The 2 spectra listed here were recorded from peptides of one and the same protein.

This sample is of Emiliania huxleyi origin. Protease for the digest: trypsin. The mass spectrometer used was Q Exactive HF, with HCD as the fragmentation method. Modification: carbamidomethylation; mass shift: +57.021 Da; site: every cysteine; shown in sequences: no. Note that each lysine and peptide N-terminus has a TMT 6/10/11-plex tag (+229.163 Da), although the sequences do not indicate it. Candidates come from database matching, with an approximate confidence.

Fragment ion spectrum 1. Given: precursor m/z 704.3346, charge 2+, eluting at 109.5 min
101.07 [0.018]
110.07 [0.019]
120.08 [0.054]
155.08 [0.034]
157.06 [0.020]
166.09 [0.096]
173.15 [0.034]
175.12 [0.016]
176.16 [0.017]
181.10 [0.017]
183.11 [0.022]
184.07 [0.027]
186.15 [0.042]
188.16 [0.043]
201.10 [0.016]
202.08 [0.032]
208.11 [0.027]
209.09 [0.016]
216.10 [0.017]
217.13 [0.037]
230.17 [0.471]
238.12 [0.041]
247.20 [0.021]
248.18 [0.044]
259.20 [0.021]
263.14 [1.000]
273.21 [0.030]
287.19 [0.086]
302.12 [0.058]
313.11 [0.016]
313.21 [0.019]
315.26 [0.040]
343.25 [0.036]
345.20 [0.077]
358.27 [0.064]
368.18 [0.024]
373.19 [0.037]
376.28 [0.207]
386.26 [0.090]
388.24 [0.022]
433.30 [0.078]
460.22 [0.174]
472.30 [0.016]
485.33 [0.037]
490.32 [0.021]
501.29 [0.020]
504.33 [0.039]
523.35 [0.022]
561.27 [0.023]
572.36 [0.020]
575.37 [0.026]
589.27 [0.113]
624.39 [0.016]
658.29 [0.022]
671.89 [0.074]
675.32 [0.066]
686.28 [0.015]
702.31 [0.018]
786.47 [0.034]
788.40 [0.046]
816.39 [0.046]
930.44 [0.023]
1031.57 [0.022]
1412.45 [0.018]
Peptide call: DDENINSQPF, probability 99%
Annotated peaks: imm(Q) at 101.07, imm(F) at 120.08, y1 at 166.09, int NS-H2O at 184.07, int NS at 202.08, int SQ at 216.10, intact tag at 230.17, y2 at 263.14, b1 at 345.20, y3-H2O at 373.19, b2 at 460.22, a3 at 561.27, b3 at 589.27, b4-NH3 at 686.28, a5 at 788.40, b5 at 816.39, b6 at 930.44

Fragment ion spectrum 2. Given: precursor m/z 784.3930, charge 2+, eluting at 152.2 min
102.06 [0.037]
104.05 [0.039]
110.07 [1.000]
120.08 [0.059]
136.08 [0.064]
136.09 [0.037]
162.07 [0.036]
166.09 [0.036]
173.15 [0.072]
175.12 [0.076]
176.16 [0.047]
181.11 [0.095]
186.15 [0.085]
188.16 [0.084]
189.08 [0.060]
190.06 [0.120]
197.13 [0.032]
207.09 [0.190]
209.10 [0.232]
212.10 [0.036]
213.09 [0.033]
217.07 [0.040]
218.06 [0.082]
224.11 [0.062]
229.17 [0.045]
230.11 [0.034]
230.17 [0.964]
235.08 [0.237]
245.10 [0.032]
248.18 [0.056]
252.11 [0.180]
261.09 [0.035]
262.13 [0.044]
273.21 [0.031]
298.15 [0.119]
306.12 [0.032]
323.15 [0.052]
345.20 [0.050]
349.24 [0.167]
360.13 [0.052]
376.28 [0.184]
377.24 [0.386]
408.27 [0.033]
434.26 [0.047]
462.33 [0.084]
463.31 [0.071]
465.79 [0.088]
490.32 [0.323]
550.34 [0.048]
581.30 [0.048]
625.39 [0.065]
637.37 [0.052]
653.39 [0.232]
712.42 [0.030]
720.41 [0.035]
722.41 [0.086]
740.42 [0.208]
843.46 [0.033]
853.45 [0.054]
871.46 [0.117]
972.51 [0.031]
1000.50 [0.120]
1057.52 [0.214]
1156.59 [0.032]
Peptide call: FLYSMEGVNHAA, probability 99%
Annotated peaks: imm(E) at 102.06, imm(M) at 104.05, imm(H) at 110.07, imm(F) at 120.08, imm(Y) at 136.08, int HA-CO at 181.11, int HA at 209.10, int NH-CO at 224.11, intact tag at 230.17, int NH at 252.11, int ME at 261.09, y3 at 298.15, int NHA at 323.15, a1 at 349.24, b1 at 377.24, a2 at 462.33, b2 at 490.32, a3 at 625.39, b3 at 653.39, a4 at 712.42, b4-H2O at 722.41, b4 at 740.42, a5 at 843.46, b5-H2O at 853.45, b5 at 871.46, a6 at 972.51, b6 at 1000.50, b7 at 1057.52, b8 at 1156.59

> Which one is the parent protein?
Ribulose bisphosphate carboxylase large chain (rbcL, Q4G3F4).

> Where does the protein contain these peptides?
DDENINSQPF (206-215), FLYSMEGVNHAA (222-233).

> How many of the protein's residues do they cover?
Sequence coverage is 5% (22 of 488 residues).